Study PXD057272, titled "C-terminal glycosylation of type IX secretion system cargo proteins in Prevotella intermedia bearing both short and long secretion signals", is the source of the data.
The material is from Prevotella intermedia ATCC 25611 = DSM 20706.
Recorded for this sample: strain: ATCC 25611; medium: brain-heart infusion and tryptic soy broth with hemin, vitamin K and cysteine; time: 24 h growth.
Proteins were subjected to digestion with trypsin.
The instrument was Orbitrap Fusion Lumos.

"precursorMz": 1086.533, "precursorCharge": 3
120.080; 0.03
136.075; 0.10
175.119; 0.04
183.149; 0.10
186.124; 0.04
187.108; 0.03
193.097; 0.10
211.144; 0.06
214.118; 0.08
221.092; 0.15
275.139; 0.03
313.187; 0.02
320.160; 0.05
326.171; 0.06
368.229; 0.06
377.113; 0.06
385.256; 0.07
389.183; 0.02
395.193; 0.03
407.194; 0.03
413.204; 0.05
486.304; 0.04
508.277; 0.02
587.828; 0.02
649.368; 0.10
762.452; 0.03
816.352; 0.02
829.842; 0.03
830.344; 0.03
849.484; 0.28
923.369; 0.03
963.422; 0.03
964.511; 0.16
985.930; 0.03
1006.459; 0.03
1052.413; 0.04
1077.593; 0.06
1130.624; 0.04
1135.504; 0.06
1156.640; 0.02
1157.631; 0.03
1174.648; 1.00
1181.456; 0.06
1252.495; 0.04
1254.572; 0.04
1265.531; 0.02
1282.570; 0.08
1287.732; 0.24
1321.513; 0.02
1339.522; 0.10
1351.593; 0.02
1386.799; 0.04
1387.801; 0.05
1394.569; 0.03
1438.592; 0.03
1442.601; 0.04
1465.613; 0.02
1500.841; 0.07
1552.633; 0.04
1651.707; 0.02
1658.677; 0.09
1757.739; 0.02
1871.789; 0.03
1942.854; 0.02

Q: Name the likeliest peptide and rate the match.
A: GYVSAEENREFC[+57.0215]TDVNVLPIDSIYTPIR
Estimated confidence: 0.99

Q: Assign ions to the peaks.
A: 175.119 y1 | 385.256 y3 | 486.304 y4 | 649.368 y5 | 762.452 y6 | 849.484 y7 | 964.511 y8 | 1077.593 y9 | 1174.648 y10 | 587.828 y10²⁺ | 1287.732 y11 | 1386.799 y12 | 1500.841 y13 | 221.092 b2 | 320.160 b3 | 407.194 b4 | 1006.459 b9 | 1135.504 b10 | 1282.570 b11 | 1442.601 b12 | 1658.677 b14 | 829.842 b14²⁺ | 1757.739 b15 | 1871.789 b16 | 985.930 b17²⁺ | 368.229 y3-NH3 | 1156.640 y10-H2O | 1157.631 y10-NH3 | 389.183 b4-H2O | 193.097 a2 | 1254.572 a11 | 183.149 internal LP-CO | 186.124 internal VN-CO | 187.108 internal VS | 211.144 internal LP | 214.118 internal VN | 313.187 internal VNV | 326.171 internal PID | 377.113 internal C[+57.0215]TD | 413.204 internal PIDS | 120.080 imm F | 136.075 imm Y | 830.344 b14²⁺ M+1 | 1387.801 y12 M+1